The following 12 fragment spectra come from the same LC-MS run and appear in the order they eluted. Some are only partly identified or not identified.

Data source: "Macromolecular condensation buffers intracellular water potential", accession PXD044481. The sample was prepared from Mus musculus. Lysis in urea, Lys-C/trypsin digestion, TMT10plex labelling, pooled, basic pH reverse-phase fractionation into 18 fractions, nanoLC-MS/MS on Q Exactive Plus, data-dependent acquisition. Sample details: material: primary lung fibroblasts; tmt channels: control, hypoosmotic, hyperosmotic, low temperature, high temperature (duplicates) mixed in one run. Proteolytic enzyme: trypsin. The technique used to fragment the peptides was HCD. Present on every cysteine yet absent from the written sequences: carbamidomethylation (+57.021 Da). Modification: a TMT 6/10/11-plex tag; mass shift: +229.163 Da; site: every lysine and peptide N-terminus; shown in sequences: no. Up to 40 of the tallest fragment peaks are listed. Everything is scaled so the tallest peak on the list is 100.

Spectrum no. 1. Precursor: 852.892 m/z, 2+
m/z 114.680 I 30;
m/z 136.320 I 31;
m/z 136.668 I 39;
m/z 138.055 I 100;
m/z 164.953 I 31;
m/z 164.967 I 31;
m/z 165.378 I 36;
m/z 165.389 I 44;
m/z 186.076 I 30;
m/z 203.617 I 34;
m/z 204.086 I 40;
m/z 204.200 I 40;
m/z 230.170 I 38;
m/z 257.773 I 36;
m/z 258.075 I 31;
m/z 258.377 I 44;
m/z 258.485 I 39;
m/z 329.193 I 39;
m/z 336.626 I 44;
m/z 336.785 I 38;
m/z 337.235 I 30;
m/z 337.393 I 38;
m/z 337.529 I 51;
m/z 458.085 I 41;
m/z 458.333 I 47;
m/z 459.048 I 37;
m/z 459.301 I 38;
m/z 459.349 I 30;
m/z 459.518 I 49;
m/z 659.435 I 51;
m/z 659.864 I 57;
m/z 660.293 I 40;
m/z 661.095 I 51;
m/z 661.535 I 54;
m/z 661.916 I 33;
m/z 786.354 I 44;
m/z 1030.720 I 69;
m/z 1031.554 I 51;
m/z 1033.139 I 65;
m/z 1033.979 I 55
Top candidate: AASSGGGSDACPEGPR (prob. 60%); something unlisted (prob. 40%)
Measured neutral mass: 1703.769 Da
Fragment annotation:
mz,ion
329.193,y3
786.354,y7
230.170,tag ion

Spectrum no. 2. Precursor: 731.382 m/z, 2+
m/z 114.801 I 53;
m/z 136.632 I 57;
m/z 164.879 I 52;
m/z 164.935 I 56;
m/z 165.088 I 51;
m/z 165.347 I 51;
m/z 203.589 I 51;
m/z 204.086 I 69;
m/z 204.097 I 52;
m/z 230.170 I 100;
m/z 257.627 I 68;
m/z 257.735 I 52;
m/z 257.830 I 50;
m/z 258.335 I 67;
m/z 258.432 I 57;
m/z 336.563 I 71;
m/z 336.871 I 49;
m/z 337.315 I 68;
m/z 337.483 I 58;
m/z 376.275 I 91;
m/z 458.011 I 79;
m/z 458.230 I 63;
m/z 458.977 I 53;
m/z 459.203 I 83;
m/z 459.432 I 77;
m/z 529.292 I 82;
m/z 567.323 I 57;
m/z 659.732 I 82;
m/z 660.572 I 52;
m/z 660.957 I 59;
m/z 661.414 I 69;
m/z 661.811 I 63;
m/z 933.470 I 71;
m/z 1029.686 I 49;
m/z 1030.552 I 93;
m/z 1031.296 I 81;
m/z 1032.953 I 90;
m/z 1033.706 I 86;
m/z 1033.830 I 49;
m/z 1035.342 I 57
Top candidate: no confident match
Measured neutral mass: 1460.749 Da

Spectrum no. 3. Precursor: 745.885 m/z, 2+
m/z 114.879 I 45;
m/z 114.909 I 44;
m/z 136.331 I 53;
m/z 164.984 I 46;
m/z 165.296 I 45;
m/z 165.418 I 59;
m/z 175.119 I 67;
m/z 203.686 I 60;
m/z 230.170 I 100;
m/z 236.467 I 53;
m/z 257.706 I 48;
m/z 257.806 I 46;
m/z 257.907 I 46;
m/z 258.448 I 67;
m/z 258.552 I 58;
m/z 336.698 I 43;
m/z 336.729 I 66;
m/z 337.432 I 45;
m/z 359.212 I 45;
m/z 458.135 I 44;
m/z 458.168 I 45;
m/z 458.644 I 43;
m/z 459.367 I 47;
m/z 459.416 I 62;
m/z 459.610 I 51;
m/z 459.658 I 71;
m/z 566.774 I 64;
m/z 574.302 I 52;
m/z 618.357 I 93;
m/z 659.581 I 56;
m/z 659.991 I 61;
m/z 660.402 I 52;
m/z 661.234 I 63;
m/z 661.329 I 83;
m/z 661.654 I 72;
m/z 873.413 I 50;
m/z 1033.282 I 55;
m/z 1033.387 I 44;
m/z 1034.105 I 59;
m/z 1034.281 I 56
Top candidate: ESQSPDTTIQR (prob. 65%); something unlisted (prob. 35%)
Measured neutral mass: 1489.755 Da
Fragment annotation:
mz,ion
175.119,y1
618.357,y5
359.212,b1
574.302,b3
661.329,b4
873.413,b6
230.170,tag ion

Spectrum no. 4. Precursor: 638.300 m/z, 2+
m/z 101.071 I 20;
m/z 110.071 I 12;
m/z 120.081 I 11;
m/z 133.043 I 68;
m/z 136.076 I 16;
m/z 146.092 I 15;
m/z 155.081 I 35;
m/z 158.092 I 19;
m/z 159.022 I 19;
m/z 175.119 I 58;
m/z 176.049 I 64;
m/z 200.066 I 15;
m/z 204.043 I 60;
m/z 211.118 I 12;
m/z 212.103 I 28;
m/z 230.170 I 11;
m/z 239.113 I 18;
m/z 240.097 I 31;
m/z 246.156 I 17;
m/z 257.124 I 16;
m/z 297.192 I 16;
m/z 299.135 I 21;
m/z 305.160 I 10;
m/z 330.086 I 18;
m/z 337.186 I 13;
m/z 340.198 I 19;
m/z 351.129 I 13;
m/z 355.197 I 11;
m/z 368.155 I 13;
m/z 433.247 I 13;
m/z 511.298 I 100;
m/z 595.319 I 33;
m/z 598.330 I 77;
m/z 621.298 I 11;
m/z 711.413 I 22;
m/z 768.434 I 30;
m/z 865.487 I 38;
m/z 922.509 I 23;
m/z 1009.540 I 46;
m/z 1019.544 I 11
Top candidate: none found
Measured neutral mass: 1274.585 Da

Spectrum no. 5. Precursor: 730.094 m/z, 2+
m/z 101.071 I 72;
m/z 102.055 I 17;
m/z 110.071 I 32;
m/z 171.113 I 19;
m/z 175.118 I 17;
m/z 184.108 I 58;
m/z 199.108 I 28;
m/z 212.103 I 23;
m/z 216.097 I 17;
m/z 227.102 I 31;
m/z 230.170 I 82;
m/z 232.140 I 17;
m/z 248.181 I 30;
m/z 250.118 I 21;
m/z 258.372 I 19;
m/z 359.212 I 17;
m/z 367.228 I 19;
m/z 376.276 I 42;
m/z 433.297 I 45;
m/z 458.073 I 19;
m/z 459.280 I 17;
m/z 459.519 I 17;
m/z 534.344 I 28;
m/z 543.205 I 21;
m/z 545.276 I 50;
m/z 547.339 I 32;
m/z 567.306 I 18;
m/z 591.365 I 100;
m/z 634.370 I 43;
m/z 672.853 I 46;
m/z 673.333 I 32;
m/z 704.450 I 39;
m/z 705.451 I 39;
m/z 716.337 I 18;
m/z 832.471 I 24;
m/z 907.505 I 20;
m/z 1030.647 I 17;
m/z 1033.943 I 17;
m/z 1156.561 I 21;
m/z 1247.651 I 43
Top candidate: unidentified
Measured neutral mass: 1458.173 Da

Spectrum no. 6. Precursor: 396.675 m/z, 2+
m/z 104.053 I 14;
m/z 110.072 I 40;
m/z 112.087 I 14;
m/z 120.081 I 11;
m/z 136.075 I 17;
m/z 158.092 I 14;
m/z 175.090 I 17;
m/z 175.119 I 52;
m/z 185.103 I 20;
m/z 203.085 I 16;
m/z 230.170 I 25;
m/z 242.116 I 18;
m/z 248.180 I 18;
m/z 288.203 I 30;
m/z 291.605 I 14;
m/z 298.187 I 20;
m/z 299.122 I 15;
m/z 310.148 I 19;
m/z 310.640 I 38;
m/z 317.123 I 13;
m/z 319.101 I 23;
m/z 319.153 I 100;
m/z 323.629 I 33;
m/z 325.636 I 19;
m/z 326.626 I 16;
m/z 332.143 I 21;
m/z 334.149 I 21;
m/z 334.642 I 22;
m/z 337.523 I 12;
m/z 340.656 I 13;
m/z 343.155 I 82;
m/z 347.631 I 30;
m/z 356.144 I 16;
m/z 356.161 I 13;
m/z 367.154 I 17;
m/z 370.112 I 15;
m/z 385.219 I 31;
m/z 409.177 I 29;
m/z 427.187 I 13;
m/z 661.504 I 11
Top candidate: no peptide assigned
Measured neutral mass: 791.335 Da

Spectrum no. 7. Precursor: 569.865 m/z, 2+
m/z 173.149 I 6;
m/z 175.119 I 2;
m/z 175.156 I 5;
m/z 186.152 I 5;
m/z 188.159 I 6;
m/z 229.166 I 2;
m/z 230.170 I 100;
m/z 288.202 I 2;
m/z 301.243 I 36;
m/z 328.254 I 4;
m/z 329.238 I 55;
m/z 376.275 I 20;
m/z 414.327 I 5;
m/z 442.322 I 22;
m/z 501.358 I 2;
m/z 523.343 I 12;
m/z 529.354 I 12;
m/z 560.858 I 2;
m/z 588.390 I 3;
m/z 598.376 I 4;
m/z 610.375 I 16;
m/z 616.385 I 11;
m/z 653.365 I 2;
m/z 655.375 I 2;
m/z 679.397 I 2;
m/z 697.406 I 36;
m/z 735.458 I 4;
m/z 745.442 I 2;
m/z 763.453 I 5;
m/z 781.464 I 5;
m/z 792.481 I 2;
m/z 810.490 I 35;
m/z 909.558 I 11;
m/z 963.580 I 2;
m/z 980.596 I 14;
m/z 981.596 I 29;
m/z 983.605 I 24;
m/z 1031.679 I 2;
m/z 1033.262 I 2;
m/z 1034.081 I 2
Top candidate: unidentified
Measured neutral mass: 1137.715 Da

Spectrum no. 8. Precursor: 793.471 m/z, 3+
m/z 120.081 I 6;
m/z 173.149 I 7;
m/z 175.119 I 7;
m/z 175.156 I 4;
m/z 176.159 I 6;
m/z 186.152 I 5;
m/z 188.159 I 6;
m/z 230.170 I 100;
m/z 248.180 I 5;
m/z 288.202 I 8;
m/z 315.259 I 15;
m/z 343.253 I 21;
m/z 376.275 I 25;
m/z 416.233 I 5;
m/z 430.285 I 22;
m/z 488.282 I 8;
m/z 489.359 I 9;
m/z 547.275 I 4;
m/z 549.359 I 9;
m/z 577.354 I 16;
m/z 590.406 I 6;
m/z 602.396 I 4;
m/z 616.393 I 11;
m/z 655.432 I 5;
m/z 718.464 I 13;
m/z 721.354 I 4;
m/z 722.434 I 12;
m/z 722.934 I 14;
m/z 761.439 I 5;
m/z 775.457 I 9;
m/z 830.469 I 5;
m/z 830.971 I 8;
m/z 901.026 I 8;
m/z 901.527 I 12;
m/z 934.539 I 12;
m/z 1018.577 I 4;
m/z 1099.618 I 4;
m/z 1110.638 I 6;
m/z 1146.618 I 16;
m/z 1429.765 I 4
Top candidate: LSFPSIKPDTDQTLK selected as M+1 (prob. 90%)
Theoretical neutral mass: 2376.3873 Da; Explained intensity: 77%; Measured neutral mass: 2377.391 Da (M+1 peak)
Fragment annotation:
mz,ion
376.275,y1
489.359,y2
590.406,y3
718.464,y4
934.539,y6
1146.618,y8
901.026,y12++
343.253,b1
430.285,b2
577.354,b3
761.439,b5
616.393,b7++
722.434,b9++
830.469,b11++
315.259,a1
549.359,a3
655.432,int PSIK
120.081,F immonium
230.170,tag ion
722.934,b9++ M+1
830.971,b11++ M+1
901.527,y12++ M+1

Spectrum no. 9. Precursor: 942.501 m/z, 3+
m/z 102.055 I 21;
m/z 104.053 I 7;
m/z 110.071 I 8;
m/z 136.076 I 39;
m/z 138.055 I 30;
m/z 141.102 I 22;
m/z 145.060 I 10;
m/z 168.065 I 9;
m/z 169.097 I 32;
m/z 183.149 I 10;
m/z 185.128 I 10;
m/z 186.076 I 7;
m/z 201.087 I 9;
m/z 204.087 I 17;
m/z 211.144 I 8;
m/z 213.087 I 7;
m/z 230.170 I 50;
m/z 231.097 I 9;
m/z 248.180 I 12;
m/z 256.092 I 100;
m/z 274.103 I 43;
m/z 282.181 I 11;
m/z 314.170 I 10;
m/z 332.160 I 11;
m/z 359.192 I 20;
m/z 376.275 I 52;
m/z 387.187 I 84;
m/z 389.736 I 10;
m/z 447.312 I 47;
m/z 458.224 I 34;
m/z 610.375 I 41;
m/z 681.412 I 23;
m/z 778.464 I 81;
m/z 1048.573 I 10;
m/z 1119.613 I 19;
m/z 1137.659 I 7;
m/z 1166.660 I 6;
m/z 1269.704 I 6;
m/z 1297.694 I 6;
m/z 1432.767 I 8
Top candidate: unidentified
Measured neutral mass: 2824.481 Da

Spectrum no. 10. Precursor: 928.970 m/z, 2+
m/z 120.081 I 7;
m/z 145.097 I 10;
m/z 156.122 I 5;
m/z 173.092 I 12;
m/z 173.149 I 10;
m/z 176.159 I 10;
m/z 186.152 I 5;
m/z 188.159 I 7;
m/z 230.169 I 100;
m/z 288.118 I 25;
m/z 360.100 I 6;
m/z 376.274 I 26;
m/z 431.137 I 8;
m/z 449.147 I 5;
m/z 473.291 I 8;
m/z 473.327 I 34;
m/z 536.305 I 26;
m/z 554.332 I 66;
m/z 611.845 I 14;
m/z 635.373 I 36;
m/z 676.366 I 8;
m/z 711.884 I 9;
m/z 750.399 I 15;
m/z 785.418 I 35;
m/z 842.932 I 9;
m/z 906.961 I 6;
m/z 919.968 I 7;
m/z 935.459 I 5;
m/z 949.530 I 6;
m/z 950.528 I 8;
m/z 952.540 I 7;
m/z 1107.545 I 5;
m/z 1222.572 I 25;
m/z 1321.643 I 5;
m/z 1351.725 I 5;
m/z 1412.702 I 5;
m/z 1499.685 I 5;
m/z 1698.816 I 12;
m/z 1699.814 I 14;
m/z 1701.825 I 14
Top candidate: M(ox)ETWSVDQVCK (prob. 30%); M(ox)ETWSVQDVCK (prob. 15%); something unlisted (prob. 55%)
These differ by one swap of neighbours.
Measured neutral mass: 1855.925 Da
Fragment annotation (best match):
mz,ion
376.274,y1
536.305,y2
635.373,y3
919.968,parent-H2O++
230.169,tag ion

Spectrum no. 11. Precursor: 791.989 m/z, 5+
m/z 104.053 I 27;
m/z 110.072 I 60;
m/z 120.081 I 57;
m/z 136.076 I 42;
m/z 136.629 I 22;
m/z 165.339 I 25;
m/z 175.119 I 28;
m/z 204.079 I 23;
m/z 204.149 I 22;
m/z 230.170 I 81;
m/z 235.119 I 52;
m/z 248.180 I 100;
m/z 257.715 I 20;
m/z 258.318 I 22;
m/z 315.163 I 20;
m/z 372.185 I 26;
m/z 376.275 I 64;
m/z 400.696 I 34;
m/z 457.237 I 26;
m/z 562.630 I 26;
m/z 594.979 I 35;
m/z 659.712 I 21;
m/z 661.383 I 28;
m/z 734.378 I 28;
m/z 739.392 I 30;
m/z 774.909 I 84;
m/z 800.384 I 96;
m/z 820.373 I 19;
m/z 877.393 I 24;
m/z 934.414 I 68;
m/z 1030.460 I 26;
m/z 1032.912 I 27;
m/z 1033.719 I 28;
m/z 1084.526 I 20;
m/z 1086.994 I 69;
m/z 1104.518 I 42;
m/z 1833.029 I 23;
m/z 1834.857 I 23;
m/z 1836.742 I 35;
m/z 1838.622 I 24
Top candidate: not identified
Measured neutral mass: 3954.909 Da

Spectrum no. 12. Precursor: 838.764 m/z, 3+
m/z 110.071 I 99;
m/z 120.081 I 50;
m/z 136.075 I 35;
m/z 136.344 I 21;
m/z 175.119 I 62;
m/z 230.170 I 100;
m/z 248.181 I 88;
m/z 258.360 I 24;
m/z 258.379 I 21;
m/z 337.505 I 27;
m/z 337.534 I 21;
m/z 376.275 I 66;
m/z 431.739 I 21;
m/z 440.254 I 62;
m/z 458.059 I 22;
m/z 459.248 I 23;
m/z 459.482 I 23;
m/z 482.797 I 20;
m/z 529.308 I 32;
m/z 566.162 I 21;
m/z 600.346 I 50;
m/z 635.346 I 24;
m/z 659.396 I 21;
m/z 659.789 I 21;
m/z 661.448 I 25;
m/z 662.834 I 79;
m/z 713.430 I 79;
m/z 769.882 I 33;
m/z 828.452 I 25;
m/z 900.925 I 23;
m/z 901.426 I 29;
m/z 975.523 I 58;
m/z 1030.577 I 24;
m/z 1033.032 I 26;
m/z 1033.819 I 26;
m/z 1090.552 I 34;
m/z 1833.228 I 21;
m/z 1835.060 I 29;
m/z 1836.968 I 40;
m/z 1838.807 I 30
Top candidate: unassigned
Measured neutral mass: 2513.270 Da